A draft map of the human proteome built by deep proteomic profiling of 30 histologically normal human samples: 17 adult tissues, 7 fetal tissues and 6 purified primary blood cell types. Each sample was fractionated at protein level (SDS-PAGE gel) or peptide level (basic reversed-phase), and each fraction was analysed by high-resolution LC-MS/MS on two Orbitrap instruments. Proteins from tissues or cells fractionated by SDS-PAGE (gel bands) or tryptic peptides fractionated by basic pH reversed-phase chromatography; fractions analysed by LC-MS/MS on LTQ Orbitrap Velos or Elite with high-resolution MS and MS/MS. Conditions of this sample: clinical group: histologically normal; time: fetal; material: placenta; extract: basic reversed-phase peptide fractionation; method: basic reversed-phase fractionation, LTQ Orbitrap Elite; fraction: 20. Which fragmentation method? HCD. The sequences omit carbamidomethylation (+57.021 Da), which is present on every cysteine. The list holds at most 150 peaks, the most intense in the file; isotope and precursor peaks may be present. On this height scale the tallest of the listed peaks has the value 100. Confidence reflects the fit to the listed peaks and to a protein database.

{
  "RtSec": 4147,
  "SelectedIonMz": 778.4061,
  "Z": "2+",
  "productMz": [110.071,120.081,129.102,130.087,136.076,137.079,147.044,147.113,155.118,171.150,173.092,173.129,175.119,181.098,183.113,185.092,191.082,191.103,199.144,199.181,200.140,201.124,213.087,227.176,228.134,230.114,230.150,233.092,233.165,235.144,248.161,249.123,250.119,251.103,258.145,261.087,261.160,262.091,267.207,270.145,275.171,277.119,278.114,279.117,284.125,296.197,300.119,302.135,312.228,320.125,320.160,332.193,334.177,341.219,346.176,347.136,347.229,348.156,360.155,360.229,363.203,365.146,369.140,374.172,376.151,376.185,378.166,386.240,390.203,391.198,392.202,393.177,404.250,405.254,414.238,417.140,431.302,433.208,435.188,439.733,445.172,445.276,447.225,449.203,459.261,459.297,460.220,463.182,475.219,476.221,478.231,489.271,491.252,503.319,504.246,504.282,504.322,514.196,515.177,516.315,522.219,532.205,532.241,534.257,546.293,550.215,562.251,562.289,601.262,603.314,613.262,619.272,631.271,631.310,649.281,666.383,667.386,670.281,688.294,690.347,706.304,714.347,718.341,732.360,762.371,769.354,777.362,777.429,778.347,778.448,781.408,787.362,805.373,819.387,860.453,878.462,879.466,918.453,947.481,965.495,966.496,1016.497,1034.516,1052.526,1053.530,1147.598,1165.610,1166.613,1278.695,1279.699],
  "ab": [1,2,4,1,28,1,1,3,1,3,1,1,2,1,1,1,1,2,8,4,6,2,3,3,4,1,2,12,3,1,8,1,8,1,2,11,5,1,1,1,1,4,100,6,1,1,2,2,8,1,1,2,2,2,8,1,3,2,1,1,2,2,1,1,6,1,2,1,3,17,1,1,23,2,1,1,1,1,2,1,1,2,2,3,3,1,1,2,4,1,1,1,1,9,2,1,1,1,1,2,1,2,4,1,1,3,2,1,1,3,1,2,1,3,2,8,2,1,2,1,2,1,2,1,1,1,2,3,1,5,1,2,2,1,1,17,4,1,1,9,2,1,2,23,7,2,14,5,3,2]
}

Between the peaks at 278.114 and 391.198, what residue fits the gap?
Difference 113.084, in line with leucine or isoleucine (L/I) (residue mass 113.084).

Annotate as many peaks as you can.
y1 +K = 147.113, y2 +T = 248.161, y3 +V = 347.229, y4 +G = 404.250, y5 +V = 503.319, y6 +Y = 666.383, y7 +D = 781.408, y8 +P = 878.462, y8++ = 439.733, y9 +S = 965.495, y10 +S = 1052.526, y11 +L = 1165.610, y12 +I = 1278.695, b2 +YN = 278.114, b3 +I = 391.198, b4 +L = 504.282, y1-H2O = 129.102, y1-NH3 = 130.087, y2-H2O = 230.150, y4-H2O = 386.240, y8-H2O = 860.453, y9-H2O = 947.481, y10-H2O = 1034.516, y11-H2O = 1147.598, b2-NH3 = 261.087, b3-NH3 = 374.172, a2 = 250.119, a3 = 363.203, int LS-CO = 173.129, int LS-H2O = 183.113, int SP = 185.092, int IL-CO = 199.181, int NI-CO = 200.140, int LS = 201.124, int PD = 213.087, int IL = 227.176, int NI = 228.134, int GVT = 258.145, int SPD = 300.119, int YVG = 320.160, int NIL = 341.219, int PDY = 376.151, int DYV = 378.166, int DYVG = 435.188, int SPDY = 463.182, int PDYV = 475.219, int PDYVG = 532.241, int PDYVGV = 631.310, immonium Y = 136.076, immonium Y iso1 = 137.079, b2-NH3 iso1 = 262.091, b2 iso1 = 279.117, b3 iso1 = 392.202, y4 iso1 = 405.254, int PDYV iso1 = 476.221, y5 iso1 = 504.322, y6 iso1 = 667.386, y8 iso1 = 879.466, y9 iso1 = 966.496, y10 iso1 = 1053.530, y11 iso1 = 1166.613, y12 iso1 = 1279.699

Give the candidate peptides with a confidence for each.
1. YNILSSPDYVGVTK: almost certain, 99%